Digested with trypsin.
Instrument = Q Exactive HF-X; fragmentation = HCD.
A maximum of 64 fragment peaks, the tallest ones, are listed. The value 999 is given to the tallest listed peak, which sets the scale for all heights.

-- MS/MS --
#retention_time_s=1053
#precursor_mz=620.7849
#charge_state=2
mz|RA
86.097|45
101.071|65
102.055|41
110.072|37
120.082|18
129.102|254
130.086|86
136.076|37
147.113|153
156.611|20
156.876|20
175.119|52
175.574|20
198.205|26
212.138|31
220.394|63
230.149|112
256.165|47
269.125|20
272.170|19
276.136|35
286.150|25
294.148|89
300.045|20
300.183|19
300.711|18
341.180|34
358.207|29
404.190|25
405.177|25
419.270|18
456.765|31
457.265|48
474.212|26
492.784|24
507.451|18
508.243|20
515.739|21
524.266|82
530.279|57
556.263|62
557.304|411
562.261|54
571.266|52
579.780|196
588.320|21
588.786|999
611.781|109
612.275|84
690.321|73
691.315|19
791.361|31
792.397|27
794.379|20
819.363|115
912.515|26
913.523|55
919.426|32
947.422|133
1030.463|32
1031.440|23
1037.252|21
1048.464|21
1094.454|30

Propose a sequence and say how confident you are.
1. EREFQEQM[Oxidation]K: almost certain

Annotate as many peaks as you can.
147.113 [y1] | 294.148 [y2] | 556.263 [y8++] | 286.150 [b2] | 562.261 [b4] | 690.321 [b5] | 819.363 [b6] | 947.422 [b7] | 474.212 [b7++] | 1094.454 [b8] | 129.102 [y1-H2O] | 130.086 [y1-NH3] | 230.149 [y2-CH4SO] | 276.136 [y2-H2O] | 358.207 [y3-CH4SO] | 405.177 [y3-NH3] | 524.266 [y8-CH4SO++] | 269.125 [b2-NH3] | 1030.463 [b8-CH4SO] | 102.055 [a1] | 919.426 [a7] | 588.786 [precursor-CH4SO++] | 611.781 [precursor-H2O++] | 612.275 [precursor-NH3++] | 101.071 [imm(Q)] | 120.082 [imm(F)]